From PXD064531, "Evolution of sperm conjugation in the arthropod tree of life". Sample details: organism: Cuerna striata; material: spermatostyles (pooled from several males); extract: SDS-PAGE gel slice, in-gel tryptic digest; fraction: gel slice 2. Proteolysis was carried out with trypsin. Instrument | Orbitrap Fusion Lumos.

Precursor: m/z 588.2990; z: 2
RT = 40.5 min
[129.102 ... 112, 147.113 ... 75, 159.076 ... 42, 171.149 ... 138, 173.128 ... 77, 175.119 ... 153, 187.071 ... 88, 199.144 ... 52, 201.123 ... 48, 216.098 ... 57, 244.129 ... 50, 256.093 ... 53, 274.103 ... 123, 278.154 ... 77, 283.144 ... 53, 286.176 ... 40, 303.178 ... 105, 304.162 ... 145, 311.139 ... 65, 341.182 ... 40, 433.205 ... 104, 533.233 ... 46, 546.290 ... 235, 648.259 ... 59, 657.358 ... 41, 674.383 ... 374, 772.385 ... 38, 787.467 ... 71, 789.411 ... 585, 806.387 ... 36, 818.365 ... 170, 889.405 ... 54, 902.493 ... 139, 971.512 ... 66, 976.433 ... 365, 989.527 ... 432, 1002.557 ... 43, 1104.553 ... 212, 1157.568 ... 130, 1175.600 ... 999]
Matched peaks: 175.119 (y1), 304.162 (y2), 433.205 (y3), 546.290 (y4), 674.383 (y5), 789.411 (y6), 902.493 (y7), 989.527 (y8), 1104.553 (y9), 187.071 (b2), 274.103 (b3), 657.358 (y5-NH3), 772.385 (y6-NH3), 971.512 (y8-H2O), 256.093 (b3-H2O), 159.076 (a2), 173.128 (SL-CO internal), 201.123 (SL internal), 244.129 (DK internal)
Likeliest peptide: ADSLDKIEER
Confidence: 99%
Competing matches: none
Modifications: none | Precursor mass error: +0.4 ppm | Matched intensity: 52% | Bonds covered: 9 of 9 | Measured neutral mass: 1174.583 Da